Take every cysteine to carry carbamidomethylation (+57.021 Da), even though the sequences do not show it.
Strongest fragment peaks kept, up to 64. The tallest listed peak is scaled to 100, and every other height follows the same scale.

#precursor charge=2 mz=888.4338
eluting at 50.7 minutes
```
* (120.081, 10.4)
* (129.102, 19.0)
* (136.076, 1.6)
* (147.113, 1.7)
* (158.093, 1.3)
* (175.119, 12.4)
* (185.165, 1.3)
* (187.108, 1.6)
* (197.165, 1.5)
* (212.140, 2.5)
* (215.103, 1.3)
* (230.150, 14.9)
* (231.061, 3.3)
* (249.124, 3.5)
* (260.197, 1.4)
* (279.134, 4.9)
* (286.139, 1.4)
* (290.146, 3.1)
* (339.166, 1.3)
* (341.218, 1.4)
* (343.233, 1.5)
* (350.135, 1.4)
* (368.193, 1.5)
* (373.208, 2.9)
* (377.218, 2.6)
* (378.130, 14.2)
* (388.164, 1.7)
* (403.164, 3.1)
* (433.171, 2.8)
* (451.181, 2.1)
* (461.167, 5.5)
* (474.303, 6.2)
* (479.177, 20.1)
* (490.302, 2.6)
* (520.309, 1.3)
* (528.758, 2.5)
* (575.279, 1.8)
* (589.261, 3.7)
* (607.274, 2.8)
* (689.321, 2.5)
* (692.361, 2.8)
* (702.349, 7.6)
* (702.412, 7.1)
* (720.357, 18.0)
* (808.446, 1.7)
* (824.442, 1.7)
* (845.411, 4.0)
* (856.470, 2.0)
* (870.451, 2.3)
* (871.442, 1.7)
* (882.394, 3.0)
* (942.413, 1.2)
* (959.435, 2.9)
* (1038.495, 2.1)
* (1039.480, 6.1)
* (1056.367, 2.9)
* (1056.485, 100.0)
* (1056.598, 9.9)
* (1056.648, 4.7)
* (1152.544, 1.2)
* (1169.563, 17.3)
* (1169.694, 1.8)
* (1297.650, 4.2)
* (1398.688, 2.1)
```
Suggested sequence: DDFTKIPNGVNGVEDR
Certainty: 99%
Lower-ranked matches: none close
PTMs: none
Chemical formula: C75H118N22O28
Theoretical neutral mass: 1774.8486 Da
Precursor error: +2.5 ppm
Explained intensity: 36%
Cleavages seen: 10 of 15
Source protein: Dihydropyrimidinase (DPYS, Q14117)
Position in protein: 340-355
Species: Homo sapiens
Neutral mass: 1774.853 Da
Assigned peaks:
mz,ion
120.081,Imm-F
158.093,y1-NH3
175.119,y1
231.061,b2
286.139,internal GVE
290.146,y2
343.233,internal TKI
350.135,a3
368.193,internal PNGV
377.218,internal FTK
378.130,b3
451.181,a4
461.167,b4-H2O
479.177,b4
490.302,internal FTKI
528.758,y10^2
575.279,y5
589.261,b5-H2O
607.274,b5
689.321,y6
692.361,a6
702.349,b6-H2O
720.357,b6
845.411,y8
1038.495,y10-H2O
1039.480,y10-NH3

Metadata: Species: Homo sapiens. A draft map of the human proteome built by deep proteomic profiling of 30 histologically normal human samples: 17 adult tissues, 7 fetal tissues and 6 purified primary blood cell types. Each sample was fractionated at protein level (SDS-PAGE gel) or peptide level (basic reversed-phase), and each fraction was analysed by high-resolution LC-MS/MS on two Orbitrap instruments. The sample: clinical group: histologically normal; time: fetal; material: liver; extract: basic reversed-phase peptide fractionation; method: basic reversed-phase fractionation, LTQ Orbitrap Elite; fraction: 30. The protease used was trypsin. Precursor fragmentation: HCD.